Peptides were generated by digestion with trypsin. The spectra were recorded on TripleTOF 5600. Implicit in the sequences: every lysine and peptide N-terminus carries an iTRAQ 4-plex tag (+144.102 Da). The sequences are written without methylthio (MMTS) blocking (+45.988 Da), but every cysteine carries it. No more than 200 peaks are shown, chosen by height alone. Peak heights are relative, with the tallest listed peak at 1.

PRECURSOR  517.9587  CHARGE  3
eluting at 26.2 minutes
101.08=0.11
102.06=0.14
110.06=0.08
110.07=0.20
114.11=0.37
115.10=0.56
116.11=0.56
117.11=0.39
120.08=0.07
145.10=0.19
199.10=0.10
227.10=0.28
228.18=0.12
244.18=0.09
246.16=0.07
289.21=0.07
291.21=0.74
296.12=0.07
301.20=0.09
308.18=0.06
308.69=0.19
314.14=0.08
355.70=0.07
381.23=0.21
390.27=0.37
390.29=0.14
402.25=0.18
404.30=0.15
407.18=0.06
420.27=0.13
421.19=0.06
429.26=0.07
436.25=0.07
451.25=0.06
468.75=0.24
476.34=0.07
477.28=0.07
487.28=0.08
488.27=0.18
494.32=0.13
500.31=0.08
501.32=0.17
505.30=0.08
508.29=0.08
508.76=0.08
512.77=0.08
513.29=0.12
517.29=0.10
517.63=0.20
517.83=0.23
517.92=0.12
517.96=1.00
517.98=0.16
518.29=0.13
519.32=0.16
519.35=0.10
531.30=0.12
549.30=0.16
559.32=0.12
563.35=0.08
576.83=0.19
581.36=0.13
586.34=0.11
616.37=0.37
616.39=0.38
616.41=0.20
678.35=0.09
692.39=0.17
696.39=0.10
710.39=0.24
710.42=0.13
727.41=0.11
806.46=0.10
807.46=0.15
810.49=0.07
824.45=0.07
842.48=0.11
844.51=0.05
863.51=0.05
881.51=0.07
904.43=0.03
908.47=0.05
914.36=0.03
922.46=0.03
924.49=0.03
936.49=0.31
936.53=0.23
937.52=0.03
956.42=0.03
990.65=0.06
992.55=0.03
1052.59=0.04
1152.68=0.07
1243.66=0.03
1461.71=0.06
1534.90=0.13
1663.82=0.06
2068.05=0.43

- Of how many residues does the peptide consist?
  Its length is 11 residues.

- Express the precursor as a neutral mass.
  The m/z less the proton mass (1.00728), all multiplied by 3, is 1550.854 Da.

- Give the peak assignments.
  prec^3 517.96
y1 291.21
tag reporter 115.10
tag reporter 116.11
tag reporter 117.11
y4 616.39
tag reporter 114.11
b7 936.49
b7^2 468.75
b5 710.39
b2 381.23
imm(H) 110.07
y4^2 308.69
y3-H2O 501.32
b5-H2O 692.39
b6 807.46
imm(E) 102.06
b4 581.36
b3 494.32
prec^3+i 518.29
y5-H2O 727.41
y6 842.48
b1 244.18
b4-H2O 563.35
b5^2 355.70
y6-H2O 824.45
b10-H2O 1243.66

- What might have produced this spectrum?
  VHISEPEPEVK
Probability: 0.99
Runners-up: n/a

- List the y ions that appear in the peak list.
  y1, y4 and y6.